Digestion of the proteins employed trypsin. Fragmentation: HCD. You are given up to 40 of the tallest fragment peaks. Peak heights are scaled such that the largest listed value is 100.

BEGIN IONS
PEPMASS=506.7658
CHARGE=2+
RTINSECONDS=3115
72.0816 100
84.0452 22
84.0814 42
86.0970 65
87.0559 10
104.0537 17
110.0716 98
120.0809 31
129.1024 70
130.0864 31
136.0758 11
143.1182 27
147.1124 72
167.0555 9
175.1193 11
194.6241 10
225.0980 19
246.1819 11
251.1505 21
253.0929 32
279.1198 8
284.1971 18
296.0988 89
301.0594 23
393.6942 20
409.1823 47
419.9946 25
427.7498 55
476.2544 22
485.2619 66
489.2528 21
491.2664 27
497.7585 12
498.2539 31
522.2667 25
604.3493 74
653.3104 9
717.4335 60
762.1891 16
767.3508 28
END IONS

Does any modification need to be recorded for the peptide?
Yes, the following: carbamylation on the N-terminus.

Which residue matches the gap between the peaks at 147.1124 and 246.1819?
Here the gap is 99.0695, a match for valine (V) with its residue mass of 99.0684.

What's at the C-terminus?
K = lysine.

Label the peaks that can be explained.
m/z 72.0816: immonium V
m/z 110.0716: immonium H
m/z 296.0988: b2
m/z 604.3493: y5
m/z 147.1124: y1
m/z 129.1024: y1-H2O
m/z 86.0970: immonium L/I
m/z 717.4335: y6
m/z 427.7498: y7(2+)
m/z 409.1823: b3
m/z 84.0814: immonium K-NH3
m/z 130.0864: y1-NH3
m/z 498.2539: parent-NH3(2+)
m/z 767.3508: b6
m/z 491.2664: y4
m/z 522.2667: b4
m/z 251.1505: HL internal
m/z 104.0537: immonium M
m/z 497.7585: parent-H2O(2+)
m/z 246.1819: y2
m/z 87.0559: immonium N
m/z 653.3104: b5

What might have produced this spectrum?
1) (carb)-DHLLMNVK, 0.99